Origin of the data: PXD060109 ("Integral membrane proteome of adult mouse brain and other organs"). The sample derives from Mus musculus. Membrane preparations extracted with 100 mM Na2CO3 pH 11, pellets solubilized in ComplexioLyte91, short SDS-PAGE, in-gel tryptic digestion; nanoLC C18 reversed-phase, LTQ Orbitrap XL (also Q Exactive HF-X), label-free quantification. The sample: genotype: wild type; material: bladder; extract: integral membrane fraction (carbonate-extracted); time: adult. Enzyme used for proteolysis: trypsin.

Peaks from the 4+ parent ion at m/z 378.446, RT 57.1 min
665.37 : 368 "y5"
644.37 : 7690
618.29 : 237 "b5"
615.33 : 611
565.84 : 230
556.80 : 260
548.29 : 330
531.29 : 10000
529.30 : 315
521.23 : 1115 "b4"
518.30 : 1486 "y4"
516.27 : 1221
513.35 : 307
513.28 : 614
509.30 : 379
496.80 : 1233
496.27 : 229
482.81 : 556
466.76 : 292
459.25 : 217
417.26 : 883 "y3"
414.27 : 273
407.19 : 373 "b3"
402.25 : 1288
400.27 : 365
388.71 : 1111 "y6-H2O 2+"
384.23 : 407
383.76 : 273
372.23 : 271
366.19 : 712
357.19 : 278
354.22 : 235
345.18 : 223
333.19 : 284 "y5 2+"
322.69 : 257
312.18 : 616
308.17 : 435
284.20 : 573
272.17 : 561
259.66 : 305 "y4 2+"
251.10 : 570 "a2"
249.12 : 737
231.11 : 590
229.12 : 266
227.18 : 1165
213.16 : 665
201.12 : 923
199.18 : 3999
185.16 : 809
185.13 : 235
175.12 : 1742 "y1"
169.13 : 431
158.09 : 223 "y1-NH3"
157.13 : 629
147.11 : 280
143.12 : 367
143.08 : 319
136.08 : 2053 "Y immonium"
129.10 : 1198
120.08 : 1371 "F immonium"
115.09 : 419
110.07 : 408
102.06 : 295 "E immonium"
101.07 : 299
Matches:
#1 DYKNPVEFTGK(+57.02)R: moderate
Observed mass: 1509.755 Da